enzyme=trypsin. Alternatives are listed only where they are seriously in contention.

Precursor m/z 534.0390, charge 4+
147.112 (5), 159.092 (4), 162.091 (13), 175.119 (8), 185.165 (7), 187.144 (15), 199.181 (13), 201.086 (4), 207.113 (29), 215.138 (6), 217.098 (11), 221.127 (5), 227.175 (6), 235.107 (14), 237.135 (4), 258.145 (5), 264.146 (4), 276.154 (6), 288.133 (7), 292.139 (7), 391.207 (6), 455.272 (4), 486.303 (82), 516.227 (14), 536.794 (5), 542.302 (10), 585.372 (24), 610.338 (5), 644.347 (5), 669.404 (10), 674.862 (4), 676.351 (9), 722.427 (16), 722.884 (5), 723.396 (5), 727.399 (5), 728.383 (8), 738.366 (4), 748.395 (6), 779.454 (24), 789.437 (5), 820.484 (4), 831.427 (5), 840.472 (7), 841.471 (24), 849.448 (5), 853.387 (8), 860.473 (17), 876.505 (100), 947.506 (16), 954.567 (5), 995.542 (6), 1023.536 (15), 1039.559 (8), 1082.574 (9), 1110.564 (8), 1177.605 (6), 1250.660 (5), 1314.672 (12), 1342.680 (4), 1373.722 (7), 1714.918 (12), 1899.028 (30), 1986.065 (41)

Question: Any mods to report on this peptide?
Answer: No modification to report.

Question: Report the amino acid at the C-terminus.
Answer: The residue is arginine (R).

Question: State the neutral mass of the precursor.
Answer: It comes to 2132.127 Da, via (m/z − 1.00728) × 4.

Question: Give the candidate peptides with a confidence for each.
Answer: {"FSALNRPPPNYPGHVPLTR": 0.99}

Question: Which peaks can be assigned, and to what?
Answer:
175.119  y1
486.303  y4
585.372  y5
722.427  y6
779.454  y7
876.505  y8
1039.559  y9
1250.660  y11
722.884  y13++
1714.918  y15
1899.028  y17
1986.065  y18
235.107  b2
849.448  y15-NH3++
217.098  b2-H2O
288.133  b3-H2O
207.113  a2
187.144  internal LT-CO
215.138  internal LT
237.135  internal HV
292.139  internal PGH
391.207  internal PGHV
455.272  internal ALNR

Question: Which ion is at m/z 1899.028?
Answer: m/z 1899.028 is due to y17, that is, the last 17 residues (ALNRPPPNYPGHVPLTR), charge 1+.